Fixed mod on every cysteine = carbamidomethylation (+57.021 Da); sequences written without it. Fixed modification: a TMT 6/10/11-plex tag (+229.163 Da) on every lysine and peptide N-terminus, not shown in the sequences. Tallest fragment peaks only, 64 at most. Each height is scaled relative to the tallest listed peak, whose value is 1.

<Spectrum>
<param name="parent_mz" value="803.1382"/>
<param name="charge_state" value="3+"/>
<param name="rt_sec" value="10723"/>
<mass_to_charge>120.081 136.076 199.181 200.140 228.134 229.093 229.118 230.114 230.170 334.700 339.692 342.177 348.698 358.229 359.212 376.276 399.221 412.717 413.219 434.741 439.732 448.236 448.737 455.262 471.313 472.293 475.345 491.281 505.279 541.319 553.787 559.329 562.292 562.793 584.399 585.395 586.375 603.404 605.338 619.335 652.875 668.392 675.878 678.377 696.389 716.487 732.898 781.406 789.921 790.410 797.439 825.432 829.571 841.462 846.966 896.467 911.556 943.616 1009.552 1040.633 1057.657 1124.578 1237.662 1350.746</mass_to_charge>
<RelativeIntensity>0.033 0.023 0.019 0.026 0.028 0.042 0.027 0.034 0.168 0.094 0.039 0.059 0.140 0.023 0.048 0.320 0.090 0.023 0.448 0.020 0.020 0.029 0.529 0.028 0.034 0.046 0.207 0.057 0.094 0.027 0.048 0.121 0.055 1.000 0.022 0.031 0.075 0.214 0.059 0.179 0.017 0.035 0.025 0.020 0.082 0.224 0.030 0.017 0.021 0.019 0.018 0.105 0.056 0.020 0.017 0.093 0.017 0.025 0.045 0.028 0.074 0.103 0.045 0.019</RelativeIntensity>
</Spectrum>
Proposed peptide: EISHEAIDLINNLLQVK, probability 0.99
Molecular formula: C102[13C]8H185N25[15N]2O32; Calculated mass: 2406.3888 Da; Mass error: +1.6 ppm; Matched intensity: 88%; Bonds covered: 16 of 16
Fragment annotation: int. IN-28 = 200.140 | int. IN = 228.134 | int. NN = 229.093 | int. ID = 229.118 | whole tag = 230.170 | b4-18(2+) = 339.692 | int. INN = 342.177 | b4(2+) = 348.698 | b1 = 359.212 | y1 = 376.276 | b5(2+) = 413.219 | b6-18(2+) = 439.732 | b6(2+) = 448.737 | int. LINN = 455.262 | b2 = 472.293 | y2 = 475.345 | b7(2+) = 505.279 | b3-18 = 541.319 | b8-18(2+) = 553.787 | b3 = 559.329 | b8(2+) = 562.793 | y3-18 = 585.395 | y3-17 = 586.375 | y3 = 603.404 | b9(2+) = 619.335 | a4 = 668.392 | b10(2+) = 675.878 | b4-18 = 678.377 | b4 = 696.389 | y4 = 716.487 | b11(2+) = 732.898 | b12-17(2+) = 781.406 | b12(2+) = 789.921 | a5 = 797.439 | b5 = 825.432 | y5 = 829.571 | b6 = 896.467 | y6 = 943.616 | b7 = 1009.552 | y7-17 = 1040.633 | y7 = 1057.657 | b8 = 1124.578 | b9 = 1237.662 | b10 = 1350.746

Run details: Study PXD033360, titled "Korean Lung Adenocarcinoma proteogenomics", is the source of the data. This sample is of Homo sapiens origin. The sample: material: lung tissue; clinical group: never-smoker lung adenocarcinoma without EGFR or ALK alteration; extract: tryptic peptides, high-pH reversed-phase fraction, global proteome; fraction: 17. Protease used: trypsin. Recorded with HCD fragmentation (instrument: Q Exactive).